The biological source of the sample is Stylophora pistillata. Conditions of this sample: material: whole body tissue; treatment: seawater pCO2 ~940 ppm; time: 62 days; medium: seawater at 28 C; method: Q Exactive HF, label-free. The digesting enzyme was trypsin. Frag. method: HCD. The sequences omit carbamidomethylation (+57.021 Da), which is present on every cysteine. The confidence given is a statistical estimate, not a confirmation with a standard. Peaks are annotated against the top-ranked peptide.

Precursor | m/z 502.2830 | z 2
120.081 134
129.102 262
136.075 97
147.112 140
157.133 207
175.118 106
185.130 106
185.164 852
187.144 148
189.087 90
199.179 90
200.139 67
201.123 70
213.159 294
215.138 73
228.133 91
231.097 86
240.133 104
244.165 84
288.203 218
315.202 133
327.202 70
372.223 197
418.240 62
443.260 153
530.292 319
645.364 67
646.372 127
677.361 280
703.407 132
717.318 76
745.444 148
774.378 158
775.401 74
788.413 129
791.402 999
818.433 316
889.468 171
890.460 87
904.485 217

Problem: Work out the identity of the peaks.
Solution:
mz,ion
791.402,y8
185.164,a2
530.292,y6
213.159,b2
677.361,y7
129.102,y1-18
904.485,y9
372.223,y4
774.378,y8-17
443.260,y5
147.112,y1
120.081,imm(F)
315.202,y3
228.133,int. LN
327.202,b3
201.123,y2-17
200.139,y2-18

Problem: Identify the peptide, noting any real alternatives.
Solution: VLNFSAGPAK
Estimated confidence: 99%